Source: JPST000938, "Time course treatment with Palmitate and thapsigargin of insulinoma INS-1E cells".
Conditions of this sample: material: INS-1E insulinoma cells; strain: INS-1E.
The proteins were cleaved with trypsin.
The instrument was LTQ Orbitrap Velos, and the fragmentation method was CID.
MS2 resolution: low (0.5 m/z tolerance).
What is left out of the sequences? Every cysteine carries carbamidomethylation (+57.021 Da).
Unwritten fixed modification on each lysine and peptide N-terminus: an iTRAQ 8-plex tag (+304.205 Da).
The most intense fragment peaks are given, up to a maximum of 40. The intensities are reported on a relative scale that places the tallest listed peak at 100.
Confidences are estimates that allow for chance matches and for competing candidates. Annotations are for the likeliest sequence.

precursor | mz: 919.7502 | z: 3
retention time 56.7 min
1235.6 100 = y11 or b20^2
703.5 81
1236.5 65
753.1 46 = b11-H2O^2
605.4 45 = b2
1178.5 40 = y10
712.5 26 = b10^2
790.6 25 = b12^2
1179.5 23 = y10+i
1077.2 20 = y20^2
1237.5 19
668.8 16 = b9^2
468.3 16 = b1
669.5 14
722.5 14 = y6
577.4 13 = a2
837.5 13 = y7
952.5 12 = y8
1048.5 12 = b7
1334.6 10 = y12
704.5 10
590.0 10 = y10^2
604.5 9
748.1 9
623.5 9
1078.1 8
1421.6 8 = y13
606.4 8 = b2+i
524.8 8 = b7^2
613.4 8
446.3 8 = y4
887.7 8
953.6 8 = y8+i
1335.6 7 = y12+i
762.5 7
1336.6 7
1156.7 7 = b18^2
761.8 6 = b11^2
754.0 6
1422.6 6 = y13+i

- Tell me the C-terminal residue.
  Arginine (R)

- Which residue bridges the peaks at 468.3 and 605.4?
  The observed gap, 137.1, agrees with the residue mass of histidine (H), 137.1.

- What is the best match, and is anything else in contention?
  YHPSSGDCQSVGPEDDFEASLR
Match confidence: 99%

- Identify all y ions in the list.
  y4, y6, y7, y8, y10, y12, y13 and y20.

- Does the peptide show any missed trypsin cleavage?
  No.

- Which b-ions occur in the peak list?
  b1, b2, b7, b9, b10, b11, b12 and b18.

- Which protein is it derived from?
  Adaptor-related protein complex 1 associated regulatory protein (Ap1ar, F1M9P0, Rattus norvegicus), residues 248 to 269.